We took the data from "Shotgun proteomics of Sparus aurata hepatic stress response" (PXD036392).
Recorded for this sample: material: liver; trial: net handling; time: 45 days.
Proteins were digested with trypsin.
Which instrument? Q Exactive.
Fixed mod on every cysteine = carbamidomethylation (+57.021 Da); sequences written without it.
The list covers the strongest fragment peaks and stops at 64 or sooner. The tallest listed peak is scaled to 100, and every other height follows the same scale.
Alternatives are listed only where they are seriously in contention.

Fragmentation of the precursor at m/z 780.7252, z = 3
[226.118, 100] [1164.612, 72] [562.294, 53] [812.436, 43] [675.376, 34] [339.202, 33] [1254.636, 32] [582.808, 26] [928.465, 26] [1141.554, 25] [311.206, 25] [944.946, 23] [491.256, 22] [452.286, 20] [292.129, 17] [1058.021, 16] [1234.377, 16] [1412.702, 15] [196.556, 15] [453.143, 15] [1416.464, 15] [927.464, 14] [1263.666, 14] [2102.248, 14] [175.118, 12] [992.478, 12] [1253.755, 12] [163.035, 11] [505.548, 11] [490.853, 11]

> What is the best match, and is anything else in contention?
PGALLCTNTSALDVDHLASQTR 99%

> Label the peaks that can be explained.
ion	m/z
y1	175.118
y4	491.256
y5	562.294
y6	675.376
y7	812.436
y8	927.464
y10	1141.554
y11	1254.636
y13	1412.702
y17^2	944.946
y19^2	1058.021
b3	226.118
b4	339.202
b5	452.286
y18-18^2	992.478
a4	311.206

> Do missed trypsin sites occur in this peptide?
Missed cleavages: none.